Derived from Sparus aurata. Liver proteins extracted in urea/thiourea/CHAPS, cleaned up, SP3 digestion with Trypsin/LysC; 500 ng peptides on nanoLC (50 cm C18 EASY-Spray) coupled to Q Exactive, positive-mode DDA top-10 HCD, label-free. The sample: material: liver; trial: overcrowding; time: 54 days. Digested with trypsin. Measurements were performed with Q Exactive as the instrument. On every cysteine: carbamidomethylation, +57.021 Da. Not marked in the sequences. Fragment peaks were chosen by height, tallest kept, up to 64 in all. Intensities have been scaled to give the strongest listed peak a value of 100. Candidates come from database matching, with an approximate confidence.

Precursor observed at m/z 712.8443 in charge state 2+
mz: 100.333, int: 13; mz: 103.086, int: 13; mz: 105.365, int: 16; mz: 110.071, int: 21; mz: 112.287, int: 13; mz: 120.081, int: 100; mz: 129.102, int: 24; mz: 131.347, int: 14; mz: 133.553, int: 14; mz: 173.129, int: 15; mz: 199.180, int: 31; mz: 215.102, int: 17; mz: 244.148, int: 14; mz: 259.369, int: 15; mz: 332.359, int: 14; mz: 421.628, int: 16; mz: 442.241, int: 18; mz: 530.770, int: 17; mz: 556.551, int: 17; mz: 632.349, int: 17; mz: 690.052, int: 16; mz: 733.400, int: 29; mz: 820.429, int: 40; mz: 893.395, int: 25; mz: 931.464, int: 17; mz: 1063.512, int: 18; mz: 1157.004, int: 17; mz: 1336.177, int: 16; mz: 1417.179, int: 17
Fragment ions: y6 = 632.349; y7 = 733.400; y8 = 820.429; y10 = 1063.512; b2 = 215.102; y9-NH3 = 931.464; imm F = 120.081
Best hit: VDFDQSTGVAVMR (90%)
Molecular formula: C60H97N17O21S
Matched intensity: 39%
Bond coverage: 5 of 12
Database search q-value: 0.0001
Order taken from the database: V1-D2, D4-Q5, G8-R13